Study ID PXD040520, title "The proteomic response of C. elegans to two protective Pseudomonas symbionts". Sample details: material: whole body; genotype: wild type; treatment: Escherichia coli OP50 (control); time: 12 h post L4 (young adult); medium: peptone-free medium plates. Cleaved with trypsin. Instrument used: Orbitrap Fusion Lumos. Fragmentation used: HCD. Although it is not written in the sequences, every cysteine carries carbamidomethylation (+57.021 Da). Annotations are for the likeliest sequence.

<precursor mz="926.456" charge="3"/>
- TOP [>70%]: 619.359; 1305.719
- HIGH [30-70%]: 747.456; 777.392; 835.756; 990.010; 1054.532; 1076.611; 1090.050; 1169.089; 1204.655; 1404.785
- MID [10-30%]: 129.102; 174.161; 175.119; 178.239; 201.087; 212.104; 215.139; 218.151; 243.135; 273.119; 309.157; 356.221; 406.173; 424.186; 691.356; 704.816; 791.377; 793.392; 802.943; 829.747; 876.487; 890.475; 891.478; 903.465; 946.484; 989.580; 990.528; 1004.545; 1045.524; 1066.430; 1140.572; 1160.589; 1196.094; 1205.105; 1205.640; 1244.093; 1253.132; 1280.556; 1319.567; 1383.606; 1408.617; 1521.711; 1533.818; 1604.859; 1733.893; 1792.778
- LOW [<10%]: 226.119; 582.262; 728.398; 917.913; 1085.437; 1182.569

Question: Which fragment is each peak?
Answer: y1 +R = 175.12 | y5 = 619.36 | y6 +K = 747.46 | y7 +E = 876.49 | y8 +L = 989.58 | y9 +S = 1076.61 | y10 +Q = 1204.66 | y11 +T = 1305.72 | y12 +V = 1404.79 | y13 +E = 1533.82 | y14 +A = 1604.86 | y14++ = 802.94 | y15 +E = 1733.89 | y17++ +SA = 946.48 | y18++ +S = 990.01 | y19++ +E = 1054.53 | y20++ +A = 1090.05 | y21++ +T = 1140.57 | y22++ +G = 1169.09 | y24++ +PA = 1253.13 | y24+++ = 835.76 | b3 +ASN = 273.12 | y19-H2O++ = 1045.52 | y22-NH3++ = 1160.59 | y23-NH3++ = 1196.09 | b5-NH3 = 424.19 | b7-NH3 = 582.26 | b25-NH3++ = 1244.09 | AE internal = 201.09 | NP internal = 212.10 | LE-CO internal = 215.14 | PAG internal = 226.12 | LE internal = 243.14

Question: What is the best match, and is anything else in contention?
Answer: ASNPAGTAESSAEAEVTQSLEKPTFVR
Confidence: very high
Next best: none in contention